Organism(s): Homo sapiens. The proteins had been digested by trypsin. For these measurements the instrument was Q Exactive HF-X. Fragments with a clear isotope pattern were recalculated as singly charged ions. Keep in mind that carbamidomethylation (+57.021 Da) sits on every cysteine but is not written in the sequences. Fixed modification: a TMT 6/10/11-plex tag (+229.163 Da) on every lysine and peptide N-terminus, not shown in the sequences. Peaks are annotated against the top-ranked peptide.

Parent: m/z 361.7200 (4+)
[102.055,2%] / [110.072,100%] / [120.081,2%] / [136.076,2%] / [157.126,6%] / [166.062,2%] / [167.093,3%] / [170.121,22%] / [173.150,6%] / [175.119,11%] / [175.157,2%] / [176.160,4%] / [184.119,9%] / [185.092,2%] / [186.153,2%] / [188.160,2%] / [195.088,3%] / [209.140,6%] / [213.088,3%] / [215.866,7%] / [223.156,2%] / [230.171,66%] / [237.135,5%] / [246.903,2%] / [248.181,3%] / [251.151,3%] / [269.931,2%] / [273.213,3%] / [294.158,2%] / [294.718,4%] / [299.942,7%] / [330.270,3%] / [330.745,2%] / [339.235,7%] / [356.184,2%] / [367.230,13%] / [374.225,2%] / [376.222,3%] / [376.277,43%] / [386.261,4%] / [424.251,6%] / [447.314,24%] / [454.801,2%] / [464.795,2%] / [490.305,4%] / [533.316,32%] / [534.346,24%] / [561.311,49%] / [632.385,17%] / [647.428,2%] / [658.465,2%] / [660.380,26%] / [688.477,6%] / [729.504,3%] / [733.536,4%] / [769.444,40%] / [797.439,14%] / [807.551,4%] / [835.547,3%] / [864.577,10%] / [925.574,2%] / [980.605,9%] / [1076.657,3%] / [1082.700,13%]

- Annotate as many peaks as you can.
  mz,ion
376.277,y1 +K
447.314,y2 +A
534.346,y3 +S
647.428,y4 +L
367.230,b1 +H
184.119,b1^2
424.251,b2 +G
561.311,b3 +H
660.380,b4 +V
797.439,b5 +H
339.235,a1
533.316,a3
632.385,a4
769.444,a5
167.093,internal GH-CO
195.088,internal GH
209.140,internal HV-CO
223.156,internal HL-CO
237.135,internal HV
251.151,internal HL
294.158,internal GHV
110.072,immonium H
230.171,intact tag

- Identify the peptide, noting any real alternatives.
  HGHVHLSAK
Est. probability: 99%

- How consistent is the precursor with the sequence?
  Theoretical m/z = 361.7201, thus error = -0.2 ppm.

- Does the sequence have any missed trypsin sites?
  Count: 0.

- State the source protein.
  Nuclear pore membrane glycoprotein 210 (NUP210, Q8TEM1), residues 626 to 634.

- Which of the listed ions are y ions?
  y1, y2, y3 and y4.